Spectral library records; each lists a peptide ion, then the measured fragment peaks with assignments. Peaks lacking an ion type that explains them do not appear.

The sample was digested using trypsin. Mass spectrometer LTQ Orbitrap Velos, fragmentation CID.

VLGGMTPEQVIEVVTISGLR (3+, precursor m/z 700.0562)
288.203	4	y_2
345.224	76	y_3
414.244	4	y_4-18
432.256	49	y_4
458.241	3	b_5
545.341	33	y_5
559.287	4	b_6
646.389	29	y_6
745.457	15	y_7
770.444	2	y_14(2+)
844.518	4	y_8
877.473	100	y_16-18(2+)
913.448	6	b_9
943.508	11	y_18(2+)
973.578	4	y_9
1012.509	4	b_10
1125.598	2	b_11
1254.631	4	b_12
Conf.: 99%

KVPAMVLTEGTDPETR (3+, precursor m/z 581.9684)
228.170	12	b_2
251.634	15	y_4(2+)
276.166	17	y_2
359.672	7	y_6(2+)
370.230	18	b_7(2+)
379.177	36	y_7-18(2+)
388.182	10	y_7(2+)
411.748	9	b_8-18(2+)
420.754	46	b_8(2+)
443.698	17	y_8-18(2+)
452.700	10	y_8(2+)
476.270	95	b_9-18(2+)
485.274	80	b_9(2+)
494.222	25	y_9-18(2+)
499.302	5	a_5
502.262	95	y_4
504.783	5	b_10-18(2+)
513.787	43	b_10(2+)
527.301	23	b_5
550.762	16	y_10-18(2+)
555.304	10	b_11-18(2+)
559.769	11	y_10(2+)
564.310	45	b_11(2+)
600.298	10	y_11-18(2+)
609.299	8	y_11(2+)
612.818	40	b_12-18(2+)
617.287	39	y_5
621.823	100	b_12(2+)
626.369	34	b_6
718.333	23	y_6
725.862	15	b_14-18(2+)
726.365	16	b_14-18(2+) isotope
734.875	6	b_14(2+)
739.453	35	b_7
749.863	62	y_14-18(2+)
757.346	40	y_7-18
758.869	16	y_14(2+)
775.357	80	y_7
785.393	5	b_15(2+)
799.396	32	y_15-18(2+)
840.497	12	b_8
886.387	23	y_8-18
904.401	16	y_8
969.541	13	b_9
987.431	12	y_9-18
1005.445	5	y_9
Conf.: 99%

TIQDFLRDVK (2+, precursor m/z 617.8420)
246.181	35	y_2
458.224	8	b_4
502.265	12	y_8-17(2+)
510.776	26	y_8(2+)
558.805	9	y_9-17(2+)
559.307	12	y_9-17(2+) isotope
892.488	12	y_7
989.504	100	b_8
1020.548	12	y_8
1088.573	19	b_9
Conf.: 99%

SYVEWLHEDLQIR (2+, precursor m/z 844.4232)
288.204	4	y_2
350.168	5	b_3
416.262	5	y_3
455.741	5	y_7(2+)
461.202	7	b_4-18
479.211	6	b_4
529.345	40	y_4
605.324	15	y_9(2+)
644.373	20	y_5
647.281	11	b_5-18
660.835	8	y_10-18(2+)
665.290	10	b_5
669.844	17	y_10(2+)
719.378	23	y_11(2+)
748.368	5	b_12-18(2+)
750.384	5	a_6
760.363	8	b_6-18
773.413	40	y_6
778.375	11	b_6
910.473	100	y_7
915.437	14	b_7
1023.558	46	y_8
1044.476	11	b_8
1159.505	22	b_9
1209.641	19	y_9
1272.574	5	b_10
1338.685	7	y_10
1400.631	5	b_11
Conf.: 99%